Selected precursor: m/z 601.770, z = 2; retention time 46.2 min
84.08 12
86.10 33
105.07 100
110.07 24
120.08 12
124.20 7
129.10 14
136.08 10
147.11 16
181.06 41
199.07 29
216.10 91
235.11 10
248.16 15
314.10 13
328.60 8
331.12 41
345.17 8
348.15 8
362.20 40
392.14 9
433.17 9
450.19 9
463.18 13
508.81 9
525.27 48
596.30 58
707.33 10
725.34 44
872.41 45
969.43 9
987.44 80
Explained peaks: y1 147.11, y2 248.16, y3 362.20, y4 525.27, y5 596.30, y6 725.34, y7 872.41, y8 987.44, b2 216.10, b3 331.12, y1-H2O 129.10, y3-NH3 345.17, y6-H2O 707.33, y8-H2O 969.43, b2-NH3 199.07, b3-NH3 314.10, AY internal 235.11, FEA internal 348.15, DFEA internal 463.18, immonium K-NH3 84.08, immonium F 120.08, immonium Y 136.08
ID: SQDFEAYNTK
Estimated confidence: 99%
Also possible: none
Monoisotopic mass: 1201.5251 Da | Share of listed intensity explained: 72% | Backbone bonds with an ion: 8 of 9 | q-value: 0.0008

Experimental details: Proteins were digested with trypsin. The peptides were measured on Q Exactive Plus.